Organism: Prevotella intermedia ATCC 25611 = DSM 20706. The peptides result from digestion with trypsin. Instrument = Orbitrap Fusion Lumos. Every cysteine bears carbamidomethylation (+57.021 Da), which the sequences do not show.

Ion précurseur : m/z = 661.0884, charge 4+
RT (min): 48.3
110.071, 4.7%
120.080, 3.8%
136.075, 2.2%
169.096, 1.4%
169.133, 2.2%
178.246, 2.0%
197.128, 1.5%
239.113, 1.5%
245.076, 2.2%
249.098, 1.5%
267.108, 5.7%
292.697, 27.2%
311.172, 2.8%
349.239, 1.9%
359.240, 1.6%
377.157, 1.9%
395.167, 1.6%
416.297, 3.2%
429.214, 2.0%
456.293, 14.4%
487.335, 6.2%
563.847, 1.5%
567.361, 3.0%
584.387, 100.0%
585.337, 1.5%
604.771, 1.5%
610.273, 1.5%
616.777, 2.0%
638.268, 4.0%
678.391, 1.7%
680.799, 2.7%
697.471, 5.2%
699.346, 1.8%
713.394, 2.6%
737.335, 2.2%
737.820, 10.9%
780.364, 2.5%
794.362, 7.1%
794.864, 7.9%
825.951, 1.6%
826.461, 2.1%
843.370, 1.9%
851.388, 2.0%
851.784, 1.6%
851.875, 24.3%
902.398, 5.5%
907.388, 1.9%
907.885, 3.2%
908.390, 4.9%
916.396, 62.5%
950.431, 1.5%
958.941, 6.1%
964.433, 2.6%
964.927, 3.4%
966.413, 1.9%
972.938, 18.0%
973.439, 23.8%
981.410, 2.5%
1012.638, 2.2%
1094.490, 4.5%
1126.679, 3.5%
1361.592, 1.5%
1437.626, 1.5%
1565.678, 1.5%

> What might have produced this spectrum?
HEQGWVDELHENLDELIPAIRK, 99%

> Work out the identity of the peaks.
m/z 110.071: imm H
m/z 169.096: int PA
m/z 239.113: a(2)+
m/z 245.076: int DE
m/z 249.098: b(2)-H2O+
m/z 267.108: b(2)+
m/z 292.697: y(5)++
m/z 349.239: y(6)++
m/z 377.157: b(3)-H2O+
m/z 395.167: b(3)+
m/z 416.297: y(3)+
m/z 487.335: y(4)+
m/z 567.361: y(5)-NH3+
m/z 584.387: y(5)+
m/z 610.273: a(5)+
m/z 638.268: b(5)+
m/z 680.799: b(11)++
m/z 697.471: y(6)+
m/z 737.335: b(6)+
m/z 737.820: b(12)++
m/z 794.362: b(13)++
m/z 794.864: b(13)++ 13C
m/z 843.370: b(14)-NH3++
m/z 851.875: b(14)++
m/z 907.388: b(15)-H2O++
m/z 907.885: b(15)-NH3++
m/z 908.390: b(15)-NH3++ 13C
m/z 916.396: b(15)++
m/z 964.433: b(16)-NH3++
m/z 964.927: b(16)-NH3++ 13C
m/z 972.938: b(16)++
m/z 973.439: b(16)++ 13C
m/z 981.410: b(8)+
m/z 1094.490: b(9)+

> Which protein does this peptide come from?
Urocanate hydratase (hutU, A0A2A6EE48), residues 280 to 301.

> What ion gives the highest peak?
The annotation at m/z 584.387 is y(5)+, which stands for the last 5 residues (PAIRK), charge 1+.

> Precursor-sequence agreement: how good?
Taking 661.0897 as the calculated m/z, the error equals -1.9 ppm.

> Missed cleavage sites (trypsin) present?
Yes, 1; the enzyme did not cut after R21.